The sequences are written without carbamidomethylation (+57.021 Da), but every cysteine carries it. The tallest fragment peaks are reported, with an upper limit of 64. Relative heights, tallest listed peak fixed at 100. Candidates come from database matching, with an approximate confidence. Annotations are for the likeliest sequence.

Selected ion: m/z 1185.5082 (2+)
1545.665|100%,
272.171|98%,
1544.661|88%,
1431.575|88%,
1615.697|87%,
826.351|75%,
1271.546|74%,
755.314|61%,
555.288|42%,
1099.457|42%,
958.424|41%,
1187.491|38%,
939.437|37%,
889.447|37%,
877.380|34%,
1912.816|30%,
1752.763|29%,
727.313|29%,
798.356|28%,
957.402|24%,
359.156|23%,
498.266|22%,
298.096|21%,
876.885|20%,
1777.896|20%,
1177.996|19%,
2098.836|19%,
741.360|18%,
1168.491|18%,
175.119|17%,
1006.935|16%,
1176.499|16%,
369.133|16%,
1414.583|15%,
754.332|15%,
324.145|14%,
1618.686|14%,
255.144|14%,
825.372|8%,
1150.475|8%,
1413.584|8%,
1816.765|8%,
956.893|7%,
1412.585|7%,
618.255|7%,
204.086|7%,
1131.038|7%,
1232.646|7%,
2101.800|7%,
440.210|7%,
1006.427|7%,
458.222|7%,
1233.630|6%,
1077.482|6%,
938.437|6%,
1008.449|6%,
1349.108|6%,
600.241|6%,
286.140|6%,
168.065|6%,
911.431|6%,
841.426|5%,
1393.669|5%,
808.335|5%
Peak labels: 175.119: y1 | 255.144: y2-NH3 | 272.171: y2 | 286.140: internal-GQ(+0.98)V | 298.096: internal-CH | 359.156: b4 | 369.133: internal-CHA | 440.210: b5-H2O | 458.222: b5 | 498.266: y4 | 555.288: y5 | 600.241: b6-H2O | 618.255: b6 | 741.360: y6 | 755.314: b7 | 798.356: a8 | 808.335: b8-H2O | 826.351: b8 | 876.885: y15^2+ | 877.380: y15^2+ 13C | 939.437: b9 | 956.893: y16^2+ | 958.424: y8 | 1006.427: y17^2+ | 1099.457: b10 | 1168.491: b11-H2O | 1176.499: precursor-H2O^2+ | 1271.546: y11 | 1412.585: b13 | 1413.584: y12-H2O | 1431.575: y12 | 1544.661: y13 | 1545.665: y13 13C | 1615.697: y14 | 1752.763: y15 | 2098.836: b19
Call: ATGQ(+0.98)VCHALCSPEGCWGPEPR - 99%
Mods: deamidation on Q4; Theoretical neutral mass: 2368.9987 Da; Intensity explained: 76%; Species: Homo sapiens; Order not fixed by the main ion series: A1-Q4, S11-E13, G14-C15, P18-E19

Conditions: Organism(s): Homo sapiens. Sample conditions: material: cells; genotype: wild type EGFR; extract: EGFR immunoprecipitate; method: AP-MS, Q Exactive. For digestion, trypsin was used. The spectra were recorded with HCD fragmentation.